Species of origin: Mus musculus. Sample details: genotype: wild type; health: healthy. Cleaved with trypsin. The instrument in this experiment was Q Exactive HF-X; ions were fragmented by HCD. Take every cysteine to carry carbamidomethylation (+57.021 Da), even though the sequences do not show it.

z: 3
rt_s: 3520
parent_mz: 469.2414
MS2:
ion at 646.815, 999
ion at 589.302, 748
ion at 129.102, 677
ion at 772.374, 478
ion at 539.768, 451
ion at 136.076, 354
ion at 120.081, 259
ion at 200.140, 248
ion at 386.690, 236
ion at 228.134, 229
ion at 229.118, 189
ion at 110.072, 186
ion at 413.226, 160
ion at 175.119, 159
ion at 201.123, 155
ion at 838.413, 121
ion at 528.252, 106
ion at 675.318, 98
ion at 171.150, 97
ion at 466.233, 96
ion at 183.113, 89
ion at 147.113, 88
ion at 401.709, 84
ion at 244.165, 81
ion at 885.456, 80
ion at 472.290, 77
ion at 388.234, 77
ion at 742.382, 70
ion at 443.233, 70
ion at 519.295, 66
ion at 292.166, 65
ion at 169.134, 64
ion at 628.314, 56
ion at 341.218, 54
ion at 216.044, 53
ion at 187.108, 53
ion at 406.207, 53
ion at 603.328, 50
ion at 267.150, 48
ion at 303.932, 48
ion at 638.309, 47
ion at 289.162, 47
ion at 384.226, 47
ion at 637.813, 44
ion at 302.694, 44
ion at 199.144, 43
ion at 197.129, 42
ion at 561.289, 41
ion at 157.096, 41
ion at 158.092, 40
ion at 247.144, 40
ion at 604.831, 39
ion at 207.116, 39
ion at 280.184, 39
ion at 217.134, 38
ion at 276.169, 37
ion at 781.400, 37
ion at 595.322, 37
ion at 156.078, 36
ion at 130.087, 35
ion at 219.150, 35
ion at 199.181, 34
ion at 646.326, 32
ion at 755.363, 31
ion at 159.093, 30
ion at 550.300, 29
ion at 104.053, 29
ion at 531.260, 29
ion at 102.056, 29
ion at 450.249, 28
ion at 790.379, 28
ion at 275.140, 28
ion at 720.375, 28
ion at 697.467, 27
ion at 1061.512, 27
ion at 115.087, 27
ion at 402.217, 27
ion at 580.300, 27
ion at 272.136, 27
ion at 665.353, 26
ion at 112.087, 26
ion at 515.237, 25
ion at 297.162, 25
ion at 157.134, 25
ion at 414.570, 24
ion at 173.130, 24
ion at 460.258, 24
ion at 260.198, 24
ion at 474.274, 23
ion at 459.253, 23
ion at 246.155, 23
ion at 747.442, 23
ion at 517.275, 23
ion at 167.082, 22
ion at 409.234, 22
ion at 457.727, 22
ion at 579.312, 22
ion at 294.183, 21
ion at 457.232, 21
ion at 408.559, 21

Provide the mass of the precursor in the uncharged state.
A neutral mass of 1404.702 Da follows from (m/z − 1.00728) × 3.

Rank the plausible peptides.
IDVFEREEVGGR
Confidence: very high

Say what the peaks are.
102.06 Imm-E; 112.09 Imm-R-NH3; 120.08 Imm-F; 129.10 internal-VG-CO; 157.10 internal-VG; 158.09 y1-NH3; 175.12 y1; 201.12 a2; 219.15 internal-VF-CO; 229.12 b2; 247.14 internal-VF; 272.14 y3-NH3; 289.16 y3; 388.23 y4; 401.71 y7++; 457.23 y8-H2O++; 466.23 y8++; 517.28 y5; 531.26 y9-NH3++; 539.77 y9++; 580.30 y10-H2O++; 589.30 y10++; 637.81 y11-H2O++; 638.31 y11-NH3++; 646.82 y11++; 742.38 b6-H2O; 1061.51 y9-NH3
Probable second peptide in the scan: YKNILPFDHTR (3+, m/z 468.59): 276.17 y2; 292.17 b2; 406.21 b3; 413.23 y3; 519.30 b4; 528.25 y4; 675.32 y5; 772.37 y6; 885.46 y7